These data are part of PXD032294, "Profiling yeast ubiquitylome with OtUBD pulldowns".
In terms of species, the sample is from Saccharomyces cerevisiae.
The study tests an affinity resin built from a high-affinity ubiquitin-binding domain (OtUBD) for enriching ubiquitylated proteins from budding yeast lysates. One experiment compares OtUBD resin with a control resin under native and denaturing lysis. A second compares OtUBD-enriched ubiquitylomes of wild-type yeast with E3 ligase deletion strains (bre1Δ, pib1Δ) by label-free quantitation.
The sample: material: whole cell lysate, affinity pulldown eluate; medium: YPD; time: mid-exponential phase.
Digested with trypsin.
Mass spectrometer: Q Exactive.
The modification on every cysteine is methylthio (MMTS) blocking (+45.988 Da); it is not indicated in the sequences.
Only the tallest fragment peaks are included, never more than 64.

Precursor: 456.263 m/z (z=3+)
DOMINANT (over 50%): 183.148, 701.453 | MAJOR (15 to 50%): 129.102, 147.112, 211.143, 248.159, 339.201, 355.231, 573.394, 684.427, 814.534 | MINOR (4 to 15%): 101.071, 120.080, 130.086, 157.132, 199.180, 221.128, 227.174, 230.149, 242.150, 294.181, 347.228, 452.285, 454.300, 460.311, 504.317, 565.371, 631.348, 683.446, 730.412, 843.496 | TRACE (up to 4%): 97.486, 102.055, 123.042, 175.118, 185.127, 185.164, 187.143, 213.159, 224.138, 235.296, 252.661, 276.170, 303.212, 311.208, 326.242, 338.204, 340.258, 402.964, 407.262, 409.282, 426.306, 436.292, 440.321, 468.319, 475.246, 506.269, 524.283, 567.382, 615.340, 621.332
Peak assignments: immonium E at 102.06 | immonium F at 120.08 | y1-H2O at 129.10 | y1-NH3 at 130.09 | y1 at 147.11 | a2 at 221.13 | y4 2+ at 252.66 | y2-H2O at 276.17 | y2 at 294.18 | y3 at 407.26 | y4 at 504.32 | b4-H2O at 506.27 | b4 at 524.28 | y5-H2O at 615.34 | b5 at 621.33 | y7 at 843.50
Proposed peptides: {"TFKFPLEPIFK": 0.90}
Mods: none | Calculated monoisotopic mass: 1365.7697 Da | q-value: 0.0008 | Source protein: Helicase SEN1 (SEN1, Q00416) | Observed mass: 1365.767 Da